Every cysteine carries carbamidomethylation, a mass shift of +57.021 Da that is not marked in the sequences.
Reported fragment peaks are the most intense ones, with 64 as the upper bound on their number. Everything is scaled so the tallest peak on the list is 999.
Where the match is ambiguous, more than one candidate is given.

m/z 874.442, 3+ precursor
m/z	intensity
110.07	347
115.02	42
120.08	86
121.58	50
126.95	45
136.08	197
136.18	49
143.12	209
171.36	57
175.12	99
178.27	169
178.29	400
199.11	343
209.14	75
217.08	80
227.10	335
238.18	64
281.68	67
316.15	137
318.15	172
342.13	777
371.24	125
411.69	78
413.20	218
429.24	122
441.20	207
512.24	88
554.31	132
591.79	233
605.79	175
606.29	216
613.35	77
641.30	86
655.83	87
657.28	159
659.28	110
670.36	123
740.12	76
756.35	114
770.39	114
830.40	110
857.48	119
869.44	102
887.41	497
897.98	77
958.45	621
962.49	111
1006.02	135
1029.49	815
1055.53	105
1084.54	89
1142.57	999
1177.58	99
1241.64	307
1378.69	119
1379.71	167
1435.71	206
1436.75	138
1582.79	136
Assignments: y1 +R at 175.12, y3 +PV at 371.24, y5 +QN at 613.35, y6 +G at 670.36, y7 +C at 830.40, y8 +G at 887.41, y9 +A at 958.45, y10 +A at 1029.49, y11 +L at 1142.57, y12 +V at 1241.64, y13 +H at 1378.69, y14 +G at 1435.71, y15 +F at 1582.79, y17^2 +VI at 897.98, y18^2 +E at 962.49, y19^2 +S at 1006.02, y20^2 +V at 1055.53, y22^2 +ED at 1177.58, b5 at 512.24, a2 at 143.12, internal-PE-CO at 199.11, internal-SE at 217.08, internal-PE at 227.10, internal-VSE at 316.15, internal-PED at 342.13, internal-SEVI at 429.24, internal-PEDV at 441.20, internal-PEDVSE at 657.28, immonium H at 110.07, immonium F at 120.08
Top hit: VAPEDVSEVIFGHVLAAGCGQNPVR
Estimated probability: 99%
Mods: only the fixed ones | Chemical formula: C114H181N33O36S | Monoisotopic mass: 2620.3068 Da | Matched intensity: 68% | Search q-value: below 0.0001 | Source protein: Acetyl-CoA acetyltransferase, cytosolic (ACAT2, Q9BWD1) | Residues: 47-71 | Measured neutral mass: 2620.304 Da | Order not shown by the fragments: V1-P3, E4-D5, V9-I10, Q21-N22, P23-V24

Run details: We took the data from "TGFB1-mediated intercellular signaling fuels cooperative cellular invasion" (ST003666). The sample is from Homo sapiens. Conditioned media from leader and follower cultures; label-free LC-MS/MS proteomics on Orbitrap Fusion Lumos, searched against human UniProtKB/Swiss-Prot. The protein sample was treated with trypsin for digestion. The peptide ions were fragmented by HCD; the mass spectrometer was Thermo Orbitrap Fusion Lumos Tribrid.